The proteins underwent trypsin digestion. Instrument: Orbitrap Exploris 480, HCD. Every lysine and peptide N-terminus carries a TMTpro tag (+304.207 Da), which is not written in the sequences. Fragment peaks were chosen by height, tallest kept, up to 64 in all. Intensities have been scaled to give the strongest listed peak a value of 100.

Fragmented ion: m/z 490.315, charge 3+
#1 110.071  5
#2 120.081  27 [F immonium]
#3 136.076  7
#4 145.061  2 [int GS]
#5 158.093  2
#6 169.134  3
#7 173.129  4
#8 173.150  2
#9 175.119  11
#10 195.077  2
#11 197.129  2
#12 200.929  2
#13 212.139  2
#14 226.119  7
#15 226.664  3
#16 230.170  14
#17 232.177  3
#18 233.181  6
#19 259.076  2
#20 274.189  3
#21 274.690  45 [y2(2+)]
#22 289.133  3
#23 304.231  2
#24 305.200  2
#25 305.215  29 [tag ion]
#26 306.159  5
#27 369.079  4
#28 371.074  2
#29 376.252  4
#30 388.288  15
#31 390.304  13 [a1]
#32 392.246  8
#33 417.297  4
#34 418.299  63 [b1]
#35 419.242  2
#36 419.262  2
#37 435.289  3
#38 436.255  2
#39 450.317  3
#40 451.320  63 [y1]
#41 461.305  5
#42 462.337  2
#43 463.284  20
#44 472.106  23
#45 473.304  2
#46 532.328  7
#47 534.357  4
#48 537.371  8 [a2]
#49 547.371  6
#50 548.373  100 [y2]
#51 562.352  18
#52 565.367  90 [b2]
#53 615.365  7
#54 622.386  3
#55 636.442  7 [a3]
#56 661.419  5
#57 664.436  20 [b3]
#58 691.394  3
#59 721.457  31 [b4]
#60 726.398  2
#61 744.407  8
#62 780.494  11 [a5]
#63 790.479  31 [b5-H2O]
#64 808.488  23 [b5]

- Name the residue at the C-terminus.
  K = lysine.

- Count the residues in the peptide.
  8 residues in total.

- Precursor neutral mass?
  1467.923 Da, calculated as (m/z − 1.00728) × 3.

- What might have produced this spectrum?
  LFVGSIPK (99%)